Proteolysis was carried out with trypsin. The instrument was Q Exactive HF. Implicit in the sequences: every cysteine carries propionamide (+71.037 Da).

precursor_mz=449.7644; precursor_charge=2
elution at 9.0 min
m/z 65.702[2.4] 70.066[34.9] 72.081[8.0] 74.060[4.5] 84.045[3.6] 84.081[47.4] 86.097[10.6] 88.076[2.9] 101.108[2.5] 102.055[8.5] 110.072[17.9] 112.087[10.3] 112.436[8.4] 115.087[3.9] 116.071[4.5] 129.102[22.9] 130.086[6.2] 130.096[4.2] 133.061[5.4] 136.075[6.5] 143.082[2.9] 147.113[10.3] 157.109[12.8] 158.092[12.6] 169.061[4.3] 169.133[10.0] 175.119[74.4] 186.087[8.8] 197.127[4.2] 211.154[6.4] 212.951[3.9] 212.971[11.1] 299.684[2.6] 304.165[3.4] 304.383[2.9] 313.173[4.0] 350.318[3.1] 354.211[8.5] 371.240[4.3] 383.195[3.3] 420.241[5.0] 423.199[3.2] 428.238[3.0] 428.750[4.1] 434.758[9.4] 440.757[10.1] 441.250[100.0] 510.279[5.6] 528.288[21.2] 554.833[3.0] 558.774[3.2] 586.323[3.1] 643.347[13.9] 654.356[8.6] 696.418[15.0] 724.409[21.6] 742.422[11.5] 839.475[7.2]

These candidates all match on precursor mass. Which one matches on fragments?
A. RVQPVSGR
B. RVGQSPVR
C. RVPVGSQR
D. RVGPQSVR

The answer is B, RVGQSPVR.

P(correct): 99%
Annotation: 441.25 [b4] | 175.12 [y1] | 70.07 [Imm-P] | 724.41 [b7] | 528.29 [b5] | 696.42 [a7] | 643.35 [y6] | 157.11 [y1-H2O] | 158.09 [y1-NH3] | 742.42 [y7] | 112.09 [Imm-R-NH3] | 440.76 [p-H2O²⁺] | 169.13 [internal PV-CO] | 186.09 [internal GQ] | 354.21 [y3-NH3] | 72.08 [Imm-V] | 510.28 [b5-H2O] | 371.24 [y3] | 197.13 [internal PV] | 313.17 [b6²⁺] | 84.05 [Imm-Q-NH3] | 304.17 [b6-H2O²⁺] | 586.32 [y5]